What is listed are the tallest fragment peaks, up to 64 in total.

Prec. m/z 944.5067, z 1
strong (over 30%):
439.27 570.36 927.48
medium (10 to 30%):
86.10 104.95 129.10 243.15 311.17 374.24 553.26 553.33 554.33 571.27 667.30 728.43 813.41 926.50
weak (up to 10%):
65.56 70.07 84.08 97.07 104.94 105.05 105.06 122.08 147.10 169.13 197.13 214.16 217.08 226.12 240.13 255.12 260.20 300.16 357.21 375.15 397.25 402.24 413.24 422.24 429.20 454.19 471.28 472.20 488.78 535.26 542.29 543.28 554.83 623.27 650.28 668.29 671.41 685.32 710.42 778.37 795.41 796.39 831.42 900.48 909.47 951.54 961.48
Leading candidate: SEGTPVNKL
Estimated probability: 99%
Modifications: none
Calculated mass: 943.4975 Da
Matched intensity: 68%
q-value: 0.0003
Protein match: FERM domain-containing protein 8 (FRMD8, Q9BZ67)
Taxon: Homo sapiens
Stretches of unproven order: S1-E2
Peak assignments: 260.20 -> y2 | 374.24 -> y3 | 570.36 -> y5 | 671.41 -> y6 | 728.43 -> y7 | 217.08 -> b2 | 375.15 -> b4 | 472.20 -> b5 | 571.27 -> b6 | 685.32 -> b7 | 813.41 -> b8 | 553.33 -> y5-NH3 | 710.42 -> y7-H2O | 454.19 -> b5-H2O | 553.26 -> b6-H2O | 667.30 -> b7-H2O | 668.29 -> b7-NH3 | 796.39 -> b8-NH3 | 543.28 -> a6 | 926.50 -> p-H2O | 927.48 -> p-NH3 | 169.13 -> internal PV-CO | 197.13 -> internal PV | 243.15 -> internal NK | 311.17 -> internal PVN | 439.27 -> internal PVNK | 70.07 -> immonium P | 84.08 -> immonium K-NH3 | 86.10 -> immonium L/I

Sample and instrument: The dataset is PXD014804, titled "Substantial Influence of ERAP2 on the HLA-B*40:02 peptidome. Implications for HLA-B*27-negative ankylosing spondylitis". The sample originates from Homo sapiens. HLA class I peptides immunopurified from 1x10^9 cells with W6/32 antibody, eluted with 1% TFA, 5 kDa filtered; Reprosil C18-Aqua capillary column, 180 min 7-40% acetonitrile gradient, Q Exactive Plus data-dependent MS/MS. Sample details: strain: HMy2.C1R transfected with HLA-B*40:02; material: B lymphoblastoid cells; extract: HLA class I-bound peptides (W6/32 immunoaffinity, acid elution). The workflow contained no protease digestion step. Spectra were acquired by HCD fragmentation.